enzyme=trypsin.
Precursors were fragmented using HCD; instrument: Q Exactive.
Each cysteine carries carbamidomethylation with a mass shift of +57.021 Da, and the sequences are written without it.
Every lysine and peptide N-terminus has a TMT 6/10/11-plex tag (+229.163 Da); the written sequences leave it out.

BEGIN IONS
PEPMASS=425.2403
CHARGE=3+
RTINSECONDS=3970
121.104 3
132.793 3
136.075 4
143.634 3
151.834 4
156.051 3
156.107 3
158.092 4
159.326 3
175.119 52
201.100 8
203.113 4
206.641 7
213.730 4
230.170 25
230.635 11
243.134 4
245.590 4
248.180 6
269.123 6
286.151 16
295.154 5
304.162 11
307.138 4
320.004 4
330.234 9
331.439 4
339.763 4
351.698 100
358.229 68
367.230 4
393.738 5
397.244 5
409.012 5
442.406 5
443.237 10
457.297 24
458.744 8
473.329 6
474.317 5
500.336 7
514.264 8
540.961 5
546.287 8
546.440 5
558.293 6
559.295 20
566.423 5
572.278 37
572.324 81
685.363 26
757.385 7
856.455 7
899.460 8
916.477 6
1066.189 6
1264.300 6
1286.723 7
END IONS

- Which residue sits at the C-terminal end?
  R (arginine).

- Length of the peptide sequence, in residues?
  8 residues.

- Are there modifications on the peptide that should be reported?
  No modifications to list.

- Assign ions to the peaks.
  {"y5^2+": 351.698, "b3": 572.324, "b1": 358.229, "y1": 175.119, "y4-NH3": 572.278, "y5-NH3": 685.363, "intact tag": 230.170, "b2": 457.297, "y2-H2O": 286.151, "y3^2+": 230.635, "y2": 304.162, "y3-NH3": 443.237, "a1": 330.234, "y7^2+": 458.744, "y7-NH3": 899.460, "int DLER": 514.264, "y7": 916.477, "y4^2+": 295.154, "y1-NH3": 158.092, "int LE": 243.134}

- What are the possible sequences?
  QVDLERER, probability 99%

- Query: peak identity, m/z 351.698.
  Identity of m/z 351.698: y5^2+ - the last 5 residues (LERER), charge 2+.

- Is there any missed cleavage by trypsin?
  1 altogether: after R6.

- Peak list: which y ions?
  y1, y2, y3, y4, y5 and y7.